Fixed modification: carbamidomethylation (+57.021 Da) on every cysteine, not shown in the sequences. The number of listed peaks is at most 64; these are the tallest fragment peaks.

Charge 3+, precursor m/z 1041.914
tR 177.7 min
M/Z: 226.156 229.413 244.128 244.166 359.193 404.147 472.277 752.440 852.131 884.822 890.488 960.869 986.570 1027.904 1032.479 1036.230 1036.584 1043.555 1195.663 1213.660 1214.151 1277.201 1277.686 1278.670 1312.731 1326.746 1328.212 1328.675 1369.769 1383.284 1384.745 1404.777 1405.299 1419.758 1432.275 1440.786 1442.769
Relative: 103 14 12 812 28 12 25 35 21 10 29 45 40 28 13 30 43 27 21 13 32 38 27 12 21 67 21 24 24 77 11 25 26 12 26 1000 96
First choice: IILDELVQRGHEVTVLRPSAYYVLDPK
Confidence in the match: 0.90
Formula: C143H231N37O41 | Bond coverage: 7 of 26 | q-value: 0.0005 | Measured neutral mass: 3122.720 Da | Residues the ladder does not order: I1-L6, V7-R17, P18-Y21, P26-K27
Fragment annotation:
b25(2+) 1440.786
y2 244.166
y2-H2O 226.156
b24(2+) 1383.284
b17(2+) 986.570
b22(2+) 1277.201
y21(2+) 1214.151
parent-NH3(3+) 1036.230
y3 359.193
b25-NH3(2+) 1432.275
y4 472.277
b21(2+) 1195.663

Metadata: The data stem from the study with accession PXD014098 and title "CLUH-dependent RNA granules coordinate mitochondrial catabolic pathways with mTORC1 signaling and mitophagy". The sample comes from Mus musculus. Experimental condition: material: primary hepatocytes; genotype: liver-specific Cluh knockout. Protease used: trypsin. Mass spectrometer Q Exactive, fragmentation HCD.